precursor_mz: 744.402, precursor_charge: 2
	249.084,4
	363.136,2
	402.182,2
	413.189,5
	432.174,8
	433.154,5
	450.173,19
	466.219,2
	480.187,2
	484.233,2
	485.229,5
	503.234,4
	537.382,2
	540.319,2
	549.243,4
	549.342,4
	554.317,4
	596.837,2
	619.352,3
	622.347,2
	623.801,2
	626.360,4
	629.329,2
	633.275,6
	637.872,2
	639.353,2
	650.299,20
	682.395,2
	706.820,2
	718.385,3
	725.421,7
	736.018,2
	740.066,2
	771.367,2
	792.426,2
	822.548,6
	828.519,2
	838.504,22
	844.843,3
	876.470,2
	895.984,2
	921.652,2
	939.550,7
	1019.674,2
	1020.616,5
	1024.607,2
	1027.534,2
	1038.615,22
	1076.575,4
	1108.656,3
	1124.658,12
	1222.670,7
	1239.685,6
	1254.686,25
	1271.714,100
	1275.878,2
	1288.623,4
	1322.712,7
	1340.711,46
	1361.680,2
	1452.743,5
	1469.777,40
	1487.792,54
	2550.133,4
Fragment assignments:
549.243: y5
650.299: y6
876.470: y8
1271.714: y12
484.233: b5
725.421: b7
838.504: b8
939.550: b9
1038.615: b10
1239.685: b12
432.174: y4-H2O
433.154: y4-NH3
633.275: y6-NH3
1254.686: y12-NH3
1020.616: b10-H2O
554.317: b11-H2O++
1222.670: b12-NH3
1322.712: b13-H2O
1487.792: precursor
Best hit: SEPVAKLITVSNTE
Assignment confidence: 0.99
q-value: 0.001 | From protein: Nucleolar protein 16 (CELE_F49E2.5, A0A4V0IKJ7) | Taxon: Caenorhabditis elegans | Observed mass: 1486.789 Da | Order not fixed by the main ion series: S1-E2, P3-A5, S11-N12, T13-E14

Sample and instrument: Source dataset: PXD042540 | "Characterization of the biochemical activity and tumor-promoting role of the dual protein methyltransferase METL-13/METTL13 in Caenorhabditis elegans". The specimen is from Caenorhabditis elegans. The peptides result from digestion with Glu-C.